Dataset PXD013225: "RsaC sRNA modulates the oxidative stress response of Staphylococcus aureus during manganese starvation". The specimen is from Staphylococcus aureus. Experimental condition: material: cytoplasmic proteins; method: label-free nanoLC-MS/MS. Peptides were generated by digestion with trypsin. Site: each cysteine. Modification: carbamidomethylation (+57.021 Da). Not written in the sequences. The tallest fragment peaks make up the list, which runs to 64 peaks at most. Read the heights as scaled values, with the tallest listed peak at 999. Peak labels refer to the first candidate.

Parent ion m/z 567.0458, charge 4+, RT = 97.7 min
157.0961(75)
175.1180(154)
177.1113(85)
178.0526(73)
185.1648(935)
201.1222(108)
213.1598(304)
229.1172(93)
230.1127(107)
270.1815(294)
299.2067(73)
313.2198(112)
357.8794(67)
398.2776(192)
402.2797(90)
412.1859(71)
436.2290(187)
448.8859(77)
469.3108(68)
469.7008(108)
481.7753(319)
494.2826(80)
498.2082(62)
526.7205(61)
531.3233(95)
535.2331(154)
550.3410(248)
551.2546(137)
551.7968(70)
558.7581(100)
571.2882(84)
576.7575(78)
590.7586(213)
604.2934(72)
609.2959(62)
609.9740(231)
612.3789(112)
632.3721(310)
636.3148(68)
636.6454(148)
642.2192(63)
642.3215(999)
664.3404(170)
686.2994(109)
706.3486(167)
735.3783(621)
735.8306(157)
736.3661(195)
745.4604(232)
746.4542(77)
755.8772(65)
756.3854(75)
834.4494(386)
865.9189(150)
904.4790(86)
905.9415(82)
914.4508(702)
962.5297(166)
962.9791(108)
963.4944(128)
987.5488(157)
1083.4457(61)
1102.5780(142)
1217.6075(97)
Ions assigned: 157.0961 internal VG, 175.1180 y1, 185.1648 a2, 213.1598 b2, 270.1815 b3, 402.2797 y3, 494.2826 y9^2+, 531.3233 y4, 551.7968 y10^2+, 571.2882 internal PPGYVG, 609.9740 y17^3+, 632.3721 y5, 642.3215 y18^3+, 706.3486 y13^2+, 745.4604 y6, 755.8772 y14^2+, 756.3854 y14^2+ isotope, 865.9189 y16^2+, 905.9415 y17-NH3^2+, 914.4508 y17^2+, 962.9791 y18^2+, 987.5488 y9, 1102.5780 y10, 1217.6075 y11
Peptide: LVGAPPGYVGHDDGGQLTEKVR
Conf.: 99%
Modifications: none | Chemical formula: C99H157N29O32 | Calculated mass: 2264.1549 Da | Matched intensity: 51% | Cleavages seen: 15 of 21 | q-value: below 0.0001 | Taxon: Staphylococcus aureus | Observed mass: 2264.154 Da